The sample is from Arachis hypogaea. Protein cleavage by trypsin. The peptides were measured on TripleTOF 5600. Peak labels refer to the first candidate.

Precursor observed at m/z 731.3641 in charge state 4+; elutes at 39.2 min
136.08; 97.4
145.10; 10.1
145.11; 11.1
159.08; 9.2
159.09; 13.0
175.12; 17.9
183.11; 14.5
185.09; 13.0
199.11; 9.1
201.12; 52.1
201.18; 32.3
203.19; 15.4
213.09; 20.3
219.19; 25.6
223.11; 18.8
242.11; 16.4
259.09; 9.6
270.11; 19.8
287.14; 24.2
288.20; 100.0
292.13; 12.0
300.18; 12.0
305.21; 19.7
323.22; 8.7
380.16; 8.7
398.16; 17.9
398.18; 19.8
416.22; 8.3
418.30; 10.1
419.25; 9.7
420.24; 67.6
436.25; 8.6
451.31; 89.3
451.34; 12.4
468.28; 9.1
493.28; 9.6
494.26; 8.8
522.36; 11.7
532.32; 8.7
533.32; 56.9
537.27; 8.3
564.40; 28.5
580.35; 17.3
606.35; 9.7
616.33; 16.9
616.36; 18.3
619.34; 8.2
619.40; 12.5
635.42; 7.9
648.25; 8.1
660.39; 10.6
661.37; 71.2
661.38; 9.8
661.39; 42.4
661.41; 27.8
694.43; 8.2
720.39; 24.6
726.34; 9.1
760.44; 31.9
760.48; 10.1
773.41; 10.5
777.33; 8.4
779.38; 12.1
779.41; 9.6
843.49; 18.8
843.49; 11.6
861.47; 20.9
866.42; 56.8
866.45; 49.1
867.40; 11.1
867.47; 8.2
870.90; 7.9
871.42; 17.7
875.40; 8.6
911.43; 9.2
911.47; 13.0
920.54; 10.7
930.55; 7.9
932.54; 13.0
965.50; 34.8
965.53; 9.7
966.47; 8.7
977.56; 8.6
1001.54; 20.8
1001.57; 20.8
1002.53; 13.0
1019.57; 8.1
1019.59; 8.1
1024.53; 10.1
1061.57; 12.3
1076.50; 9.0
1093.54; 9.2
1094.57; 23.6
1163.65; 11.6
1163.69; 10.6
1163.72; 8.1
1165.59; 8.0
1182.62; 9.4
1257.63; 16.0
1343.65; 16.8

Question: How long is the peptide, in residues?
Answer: 23 residues in total.

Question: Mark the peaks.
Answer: 175.12 (y1), 288.20 (y2), 779.41 (y6), 866.45 (y7), 965.50 (y8), 1343.65 (y11), 870.90 (y15²⁺), 420.24 (b1), 533.32 (b2), 661.39 (b3), 760.44 (b4), 932.54 (b6), 1019.57 (b7), 1182.62 (b8), 843.49 (b5-H2O), 1001.54 (b7-H2O), 1002.53 (b7-NH3), 1165.59 (b8-NH3), 270.11 (internal PDG), 136.08 (immonium Y)

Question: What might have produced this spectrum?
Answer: (+304.21)-N(+0.98)LQVTASYPDGQSYQVSYNVDLR
Confidence in the match: 99%
Competing matches: -